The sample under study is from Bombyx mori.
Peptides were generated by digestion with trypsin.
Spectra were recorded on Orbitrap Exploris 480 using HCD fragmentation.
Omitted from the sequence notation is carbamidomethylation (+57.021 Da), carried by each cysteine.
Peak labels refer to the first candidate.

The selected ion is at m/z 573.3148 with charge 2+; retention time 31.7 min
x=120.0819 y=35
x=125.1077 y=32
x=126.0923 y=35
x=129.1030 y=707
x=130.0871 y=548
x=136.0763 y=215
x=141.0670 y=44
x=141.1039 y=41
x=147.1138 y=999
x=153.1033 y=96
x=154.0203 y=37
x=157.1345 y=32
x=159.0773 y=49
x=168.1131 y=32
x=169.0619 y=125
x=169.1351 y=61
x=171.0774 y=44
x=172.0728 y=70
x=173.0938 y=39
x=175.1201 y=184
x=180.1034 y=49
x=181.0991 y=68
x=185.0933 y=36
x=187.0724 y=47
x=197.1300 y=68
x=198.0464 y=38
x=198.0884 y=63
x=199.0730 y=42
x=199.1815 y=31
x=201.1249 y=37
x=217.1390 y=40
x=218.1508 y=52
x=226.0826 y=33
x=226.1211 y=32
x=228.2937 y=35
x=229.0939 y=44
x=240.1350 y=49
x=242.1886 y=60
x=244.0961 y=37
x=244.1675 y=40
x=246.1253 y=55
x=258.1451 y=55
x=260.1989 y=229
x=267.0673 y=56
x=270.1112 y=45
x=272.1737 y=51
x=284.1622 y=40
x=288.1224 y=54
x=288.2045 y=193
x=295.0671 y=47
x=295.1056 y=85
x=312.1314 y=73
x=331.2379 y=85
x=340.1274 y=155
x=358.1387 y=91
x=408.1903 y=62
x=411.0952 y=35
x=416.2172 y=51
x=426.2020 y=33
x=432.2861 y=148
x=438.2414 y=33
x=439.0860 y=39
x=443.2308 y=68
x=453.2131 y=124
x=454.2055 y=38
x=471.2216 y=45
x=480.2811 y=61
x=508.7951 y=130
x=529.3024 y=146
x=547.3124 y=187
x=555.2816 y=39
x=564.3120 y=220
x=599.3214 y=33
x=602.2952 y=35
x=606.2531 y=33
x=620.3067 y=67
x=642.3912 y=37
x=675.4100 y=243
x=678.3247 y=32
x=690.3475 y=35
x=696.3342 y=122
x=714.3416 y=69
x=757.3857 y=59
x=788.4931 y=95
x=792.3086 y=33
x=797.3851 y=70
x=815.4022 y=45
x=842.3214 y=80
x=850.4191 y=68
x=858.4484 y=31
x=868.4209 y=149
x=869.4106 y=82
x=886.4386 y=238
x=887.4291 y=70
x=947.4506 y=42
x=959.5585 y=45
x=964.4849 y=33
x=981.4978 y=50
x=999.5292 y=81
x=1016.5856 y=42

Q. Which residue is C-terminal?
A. K (lysine).

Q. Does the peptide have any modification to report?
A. None.

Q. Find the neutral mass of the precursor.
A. It is 1144.615 Da, since (m/z − 1.00728) × 2 gives that value.

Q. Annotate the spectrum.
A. 147.1138 y1, 260.1989 y2, 331.2379 y3, 432.2861 y4, 547.3124 y5, 675.4100 y6, 788.4931 y7, 959.5585 y9, 480.2811 y9++, 1016.5856 y10, 508.7951 y10++, 187.0724 b2, 244.0961 b3, 358.1387 b4, 471.2216 b5, 599.3214 b6, 714.3416 b7, 815.4022 b8, 886.4386 b9, 999.5292 b10, 129.1030 y1-H2O, 130.0871 y1-NH3, 242.1886 y2-H2O, 529.3024 y5-H2O, 169.0619 b2-H2O, 226.0826 b3-H2O, 340.1274 b4-H2O, 453.2131 b5-H2O, 454.2055 b5-NH3, 696.3342 b7-H2O, 797.3851 b8-H2O, 868.4209 b9-H2O, 869.4106 b9-NH3, 981.4978 b10-H2O, 159.0773 a2, 443.2308 a5, 564.3120 prec-H2O++, 172.0728 int. GN, 173.0938 int. TA, 229.0939 int. GGN, 270.1112 int. DTA-H2O, 288.1224 int. DTA, 416.2172 int. KDTA

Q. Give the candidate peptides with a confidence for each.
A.
1. EGGNLKDTAIK (confidence 99%)

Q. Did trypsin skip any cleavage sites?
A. 1 skipped, after K6.